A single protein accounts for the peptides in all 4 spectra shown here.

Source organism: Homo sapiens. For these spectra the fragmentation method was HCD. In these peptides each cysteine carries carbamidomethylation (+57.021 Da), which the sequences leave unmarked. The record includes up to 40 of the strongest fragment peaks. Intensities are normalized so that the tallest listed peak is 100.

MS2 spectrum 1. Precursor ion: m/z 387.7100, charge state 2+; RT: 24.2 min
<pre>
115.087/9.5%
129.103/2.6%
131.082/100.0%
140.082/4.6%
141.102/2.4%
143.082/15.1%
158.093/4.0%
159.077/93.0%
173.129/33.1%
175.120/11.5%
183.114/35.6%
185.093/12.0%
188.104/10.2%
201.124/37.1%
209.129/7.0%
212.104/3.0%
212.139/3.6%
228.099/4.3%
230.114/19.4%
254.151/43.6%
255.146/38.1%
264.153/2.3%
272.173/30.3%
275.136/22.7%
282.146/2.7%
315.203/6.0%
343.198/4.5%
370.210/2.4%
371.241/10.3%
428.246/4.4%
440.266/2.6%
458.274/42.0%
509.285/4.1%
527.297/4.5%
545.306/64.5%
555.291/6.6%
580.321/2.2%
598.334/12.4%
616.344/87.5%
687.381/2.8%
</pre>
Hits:
1) SAASSVPR, very high
Assignments: 115.087 [AA-CO internal] | 131.082 [a2+] | 143.082 [AA internal] | 158.093 [y1-NH3+] | 159.077 [b2+] | 175.120 [y1+] | 212.104 [b3-H2O+] | 230.114 [b3+] | 255.146 [y2-NH3+] | 264.153 [y5-H2O++] | 272.173 [y2+] | 371.241 [y3+] | 440.266 [y4-H2O+] | 458.274 [y4+] | 527.297 [y5-H2O+] | 545.306 [y5+] | 598.334 [y6-H2O+] | 616.344 [y6+] | 687.381 [y7+]

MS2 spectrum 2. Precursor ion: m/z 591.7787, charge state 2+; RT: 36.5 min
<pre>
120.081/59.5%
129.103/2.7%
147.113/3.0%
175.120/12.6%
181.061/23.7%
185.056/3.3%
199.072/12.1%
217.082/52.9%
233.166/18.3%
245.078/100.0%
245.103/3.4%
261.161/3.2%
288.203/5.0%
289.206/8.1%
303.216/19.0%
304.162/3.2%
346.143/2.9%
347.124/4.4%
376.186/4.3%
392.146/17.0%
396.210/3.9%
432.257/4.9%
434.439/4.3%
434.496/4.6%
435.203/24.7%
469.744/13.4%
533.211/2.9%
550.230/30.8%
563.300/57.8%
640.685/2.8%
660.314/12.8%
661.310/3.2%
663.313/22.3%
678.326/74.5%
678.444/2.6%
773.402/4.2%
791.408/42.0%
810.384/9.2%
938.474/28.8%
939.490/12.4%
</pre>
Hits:
1) DEFLDMERK, very high
Assignments: 120.081 [imm. F] | 129.103 [y1-H2O+] | 147.113 [y1+] | 217.082 [a2+] | 233.166 [FL-CO internal] | 245.078 [b2+] | 261.161 [FL internal] | 303.216 [y2+] | 376.186 [FLD internal] | 392.146 [b3+] | 396.210 [y6++] | 432.257 [y3+] | 469.744 [y7++] | 563.300 [y4+] | 660.314 [y5-H2O+] | 661.310 [y5-NH3+] | 678.326 [y5+] | 773.402 [y6-H2O+] | 791.408 [y6+] | 938.474 [y7+]

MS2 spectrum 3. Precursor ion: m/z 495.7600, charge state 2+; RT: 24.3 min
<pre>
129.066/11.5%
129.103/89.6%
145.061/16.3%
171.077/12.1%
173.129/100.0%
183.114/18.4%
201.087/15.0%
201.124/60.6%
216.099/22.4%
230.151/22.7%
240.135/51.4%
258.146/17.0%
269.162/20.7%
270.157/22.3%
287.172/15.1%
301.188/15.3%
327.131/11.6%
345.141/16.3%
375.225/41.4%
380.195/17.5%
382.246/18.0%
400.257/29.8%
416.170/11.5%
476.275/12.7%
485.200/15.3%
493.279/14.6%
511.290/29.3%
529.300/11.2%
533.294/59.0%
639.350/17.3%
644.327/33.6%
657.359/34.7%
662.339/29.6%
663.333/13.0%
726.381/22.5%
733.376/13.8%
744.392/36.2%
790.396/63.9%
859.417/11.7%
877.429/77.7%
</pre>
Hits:
1) ISGAEGTKLD, very high
Assignments: 129.066 [GA internal] | 145.061 [SG internal] | 173.129 [a2+] | 183.114 [b2-H2O+] | 201.087 [AE internal] | 201.124 [b2+] | 216.099 [SGA internal] | 230.151 [a3+] | 240.135 [b3-H2O+] | 258.146 [b3+] | 269.162 [GTK-H2O internal] | 287.172 [GTK internal] | 345.141 [SGAE internal] | 375.225 [y3+] | 400.257 [GTKL internal] | 476.275 [y4+] | 533.294 [y5+] | 644.327 [y6-H2O+] | 662.339 [y6+] | 726.381 [b8-H2O+] | 733.376 [y7+] | 744.392 [b8+] | 790.396 [y8+] | 859.417 [y9-H2O+] | 877.429 [y9+]

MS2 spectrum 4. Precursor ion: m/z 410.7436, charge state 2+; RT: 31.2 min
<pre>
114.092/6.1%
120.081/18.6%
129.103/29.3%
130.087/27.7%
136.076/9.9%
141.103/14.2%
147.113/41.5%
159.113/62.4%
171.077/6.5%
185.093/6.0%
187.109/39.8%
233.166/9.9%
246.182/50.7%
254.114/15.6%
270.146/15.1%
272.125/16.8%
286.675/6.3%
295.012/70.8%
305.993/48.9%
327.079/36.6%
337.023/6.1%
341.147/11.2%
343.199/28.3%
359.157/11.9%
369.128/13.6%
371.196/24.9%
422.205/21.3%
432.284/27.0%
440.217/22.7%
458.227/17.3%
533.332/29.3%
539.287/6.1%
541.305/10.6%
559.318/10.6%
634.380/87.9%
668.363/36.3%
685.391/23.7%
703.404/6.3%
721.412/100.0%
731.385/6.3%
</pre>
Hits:
1) VSTTSVVK, very high
Assignments: 129.103 [y1-H2O+] | 130.087 [y1-NH3+] | 147.113 [y1+] | 159.113 [a2+] | 187.109 [b2+] | 246.182 [y2+] | 270.146 [b3-H2O+] | 371.196 [b4-H2O+] | 432.284 [y4+] | 458.227 [b5-H2O+] | 533.332 [y5+] | 634.380 [y6+] | 703.404 [y7-H2O+] | 721.412 [y7+]

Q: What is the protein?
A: Endophilin-A3 (SH3GL3, Q99963).

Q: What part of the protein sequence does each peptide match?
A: ISGAEGTKLD (21-30), DEFLDMERK (31-39), SAASSVPR (245-252), VSTTSVVK (270-277).

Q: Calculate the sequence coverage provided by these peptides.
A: The covered part amounts to 35 of 347 residues (10%).